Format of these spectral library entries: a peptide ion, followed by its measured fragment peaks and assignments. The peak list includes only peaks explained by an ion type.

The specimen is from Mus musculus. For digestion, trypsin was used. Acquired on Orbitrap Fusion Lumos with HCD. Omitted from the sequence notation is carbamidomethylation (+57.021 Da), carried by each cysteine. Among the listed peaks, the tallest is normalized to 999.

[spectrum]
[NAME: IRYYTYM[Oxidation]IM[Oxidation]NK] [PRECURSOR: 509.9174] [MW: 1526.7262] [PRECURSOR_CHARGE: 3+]
M/Z|rel_int|label
129.102|346|y_1-H2O+
130.086|112|y_1-NH3+
136.076|999|Imm-Y
147.112|349|y_1+
261.157|127|y_2+
408.194|183|y_3+
457.281|177|y_4-CH4SO+
488.583|169|p-CH4SO+++
488.917|272|p-CH4SO+++ M+1
504.248|108|p-NH3+++
521.276|402|y_4+
596.325|191|b_4+
604.317|290|y_5-CH4SO+
668.312|414|y_5+
679.364|235|b_5-H2O+
697.371|508|b_5+
767.378|129|y_6-CH4SO+
831.365|165|y_6+
860.430|279|b_6+
Probability: 0.99

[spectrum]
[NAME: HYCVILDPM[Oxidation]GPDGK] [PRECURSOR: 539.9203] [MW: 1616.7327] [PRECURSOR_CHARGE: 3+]
M/Z|rel_int|label
110.071|39|Imm-H
129.103|244|y_1-H2O+
130.087|34|y_1-NH3+
136.076|999|Imm-Y
147.113|105|y_1+
186.124|36|y_2-H2O+
204.135|68|y_2+
301.133|47|b_2+
327.135|572|int(GPDG)
359.168|250|y_7++
461.166|67|b_3+
473.237|93|y_5+
514.196|33|int(PM[Oxidation]GPD)
560.232|270|b_4+
620.268|48|y_6+
653.325|88|y_7-CH4SO+
673.317|202|b_5+
717.327|280|y_7+
832.360|55|y_8+
881.445|33|y_9-CH4SO+
901.424|94|b_7+
945.442|49|y_9+
Probability: 0.99